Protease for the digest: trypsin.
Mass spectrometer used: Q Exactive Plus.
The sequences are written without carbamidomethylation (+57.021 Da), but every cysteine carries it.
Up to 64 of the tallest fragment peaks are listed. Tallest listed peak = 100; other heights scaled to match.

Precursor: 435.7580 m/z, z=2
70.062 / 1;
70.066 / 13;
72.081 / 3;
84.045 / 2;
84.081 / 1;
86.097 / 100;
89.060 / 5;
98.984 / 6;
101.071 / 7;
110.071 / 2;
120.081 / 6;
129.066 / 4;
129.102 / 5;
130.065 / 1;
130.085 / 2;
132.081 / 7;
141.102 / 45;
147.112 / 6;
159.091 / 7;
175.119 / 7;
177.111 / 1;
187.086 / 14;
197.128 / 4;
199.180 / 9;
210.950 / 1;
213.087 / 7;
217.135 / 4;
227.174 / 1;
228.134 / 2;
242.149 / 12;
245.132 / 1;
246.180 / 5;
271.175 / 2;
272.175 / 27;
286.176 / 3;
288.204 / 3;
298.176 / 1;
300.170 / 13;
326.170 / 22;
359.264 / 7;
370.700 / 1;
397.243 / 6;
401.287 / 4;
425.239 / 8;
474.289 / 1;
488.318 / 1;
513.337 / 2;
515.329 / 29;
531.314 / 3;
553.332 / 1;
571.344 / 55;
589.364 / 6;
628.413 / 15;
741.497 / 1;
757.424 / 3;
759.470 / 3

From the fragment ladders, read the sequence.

The precursor sits at m/z 435.7580 with charge 2+, so the neutral mass is 869.501 Da.

With water plus a proton (19.018) as the starting point, the y ladder from the C-terminus reads:
y1 147.112: +128.094 = K
y2 246.180: +99.068 = V
y3 359.264: +113.084 = L/I
y4 474.289: +115.025 = D
y5 571.344: +97.055 = P
y6 757.424: +186.080 = W
Final y -> MH+: 113.08 = L/I

The peptide matched here is LWPDLVK; its mass is calculated as 869.501 Da. Telling L from I takes more than these masses.

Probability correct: 0.99
Assignments: imm L/I 86.097; y5 571.344; a2 272.175; internal PDL 326.170; imm P 70.066; b2 300.170; internal PDLV 425.239; internal PD 213.087; y3 359.264; imm W 159.091; y1 147.112; y2 246.180; y1-H2O 129.102; imm V 72.081; y5++ 286.176; y6 757.424; y1-NH3 130.085; imm K-NH3 84.081; y4 474.289; y6-NH3++ 370.700; y5-H2O 553.332